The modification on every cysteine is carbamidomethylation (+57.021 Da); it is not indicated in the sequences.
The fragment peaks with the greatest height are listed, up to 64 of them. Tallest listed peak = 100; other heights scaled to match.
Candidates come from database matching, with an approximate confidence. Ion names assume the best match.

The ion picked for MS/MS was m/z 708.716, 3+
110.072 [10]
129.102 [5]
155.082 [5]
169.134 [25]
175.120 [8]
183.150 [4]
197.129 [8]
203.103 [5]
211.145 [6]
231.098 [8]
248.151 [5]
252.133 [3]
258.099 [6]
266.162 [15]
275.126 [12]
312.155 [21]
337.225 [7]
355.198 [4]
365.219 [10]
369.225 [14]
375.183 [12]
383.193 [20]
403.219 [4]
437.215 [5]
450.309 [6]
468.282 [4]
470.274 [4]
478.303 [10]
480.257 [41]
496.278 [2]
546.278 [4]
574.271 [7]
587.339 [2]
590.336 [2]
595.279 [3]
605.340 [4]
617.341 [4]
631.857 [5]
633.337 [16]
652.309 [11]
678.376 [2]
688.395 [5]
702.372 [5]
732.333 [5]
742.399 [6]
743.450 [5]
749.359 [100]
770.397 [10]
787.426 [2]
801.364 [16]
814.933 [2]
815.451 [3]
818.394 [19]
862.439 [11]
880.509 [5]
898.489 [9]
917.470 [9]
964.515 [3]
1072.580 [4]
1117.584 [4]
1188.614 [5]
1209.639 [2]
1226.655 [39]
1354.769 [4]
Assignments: 110.07 (H immonium) | 155.08 (internal PG) | 169.13 (a2) | 175.12 (y1) | 183.15 (internal PL-CO) | 197.13 (b2) | 211.15 (internal PL) | 252.13 (internal PGP) | 266.16 (internal HK) | 275.13 (internal HH) | 312.16 (b3) | 355.20 (a4) | 365.22 (internal PGPL) | 375.18 (y7²⁺) | 383.19 (b4) | 403.22 (internal HHK) | 437.22 (internal DALH) | 468.28 (a5) | 478.30 (internal PGPLL) | 480.26 (y4) | 496.28 (b5) | 595.28 (y5) | 605.34 (a6) | 631.86 (b12²⁺) | 633.34 (b6) | 652.31 (y6) | 688.40 (b13²⁺) | 732.33 (y7-NH3) | 742.40 (a7) | 749.36 (y7) | 770.40 (b7) | 814.93 (y15²⁺) | 862.44 (y8) | 898.49 (b8) | 964.52 (y18²⁺) | 1072.58 (y10) | 1209.64 (y12-NH3) | 1226.66 (y12) | 1354.77 (y13)
Rank 1: PVDALHHKPGPLLPGDSAFR, probability 0.99
Chemical formula: C97H150N28O26
Calculated monoisotopic mass: 2123.1276 Da
Bond coverage: 14 of 19
Organism: Homo sapiens

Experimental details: Sampled organism(s): Homo sapiens. The method of fragmentation was HCD.